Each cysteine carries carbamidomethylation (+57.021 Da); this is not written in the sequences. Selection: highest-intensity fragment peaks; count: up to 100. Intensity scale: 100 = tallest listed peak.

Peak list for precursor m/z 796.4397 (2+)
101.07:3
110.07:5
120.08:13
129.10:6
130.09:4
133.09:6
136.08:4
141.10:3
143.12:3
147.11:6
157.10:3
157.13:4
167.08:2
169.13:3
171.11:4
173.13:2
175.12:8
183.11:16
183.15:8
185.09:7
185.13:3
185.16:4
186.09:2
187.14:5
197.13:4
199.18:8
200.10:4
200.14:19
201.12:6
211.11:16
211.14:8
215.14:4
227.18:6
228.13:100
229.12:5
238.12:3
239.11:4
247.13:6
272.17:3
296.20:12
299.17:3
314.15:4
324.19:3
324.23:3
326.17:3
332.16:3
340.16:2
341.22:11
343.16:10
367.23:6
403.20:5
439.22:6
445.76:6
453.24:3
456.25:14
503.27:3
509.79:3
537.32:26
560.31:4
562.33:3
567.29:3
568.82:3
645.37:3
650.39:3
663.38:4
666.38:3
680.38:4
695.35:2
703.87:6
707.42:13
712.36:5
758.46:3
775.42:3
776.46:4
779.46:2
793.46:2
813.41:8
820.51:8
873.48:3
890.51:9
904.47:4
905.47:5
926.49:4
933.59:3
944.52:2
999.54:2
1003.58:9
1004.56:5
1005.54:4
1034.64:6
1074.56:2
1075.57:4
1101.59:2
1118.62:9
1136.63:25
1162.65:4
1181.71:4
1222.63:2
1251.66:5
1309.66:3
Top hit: LNLDPLITHTLNLD
P(correct): 99%
Alternative assignments: none
Formula: C71H118N18O23 | Theoretical neutral mass: 1590.8617 Da | Bonds covered: 8 of 13 | Protein match: Alcohol dehydrogenase 6 (ADH6, P28332) | Position in protein: 341-354 | Precursor neutral mass: 1590.865 Da
Annotation: 228.13 b2; 1136.63 y10; 200.14 a2; 211.11 b2-NH3; 456.25 b4; 341.22 b3; 343.16 y3-H2O; 1118.62 b10; 183.15 int. PL-CO; 199.18 int. LI-CO; 211.14 int. PL; 813.41 y7; 227.18 int. LI; 247.13 y2; 439.22 b4-NH3; 712.36 y6; 187.14 int. IT-CO; 110.07 imm(H); 229.12 y2-H2O; 1251.66 y11; 926.49 y8; 197.13 int. IT-H2O; 215.14 int. IT; 239.11 int. TH; 663.38 int. PLITHT; 560.31 y10-NH3^2; 324.19 b3-NH3; 562.33 int. PLITH; 568.82 y10^2; 666.38 b6; 324.23 int. PLI; 326.17 int. LDP; 453.24 int. ITHT; 1101.59 b10-NH3; 340.16 int. THT; 779.46 b7

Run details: Source species: Homo sapiens. Sample details: method: Q Exactive, LC-MS/MS. The fragmentation method was HCD.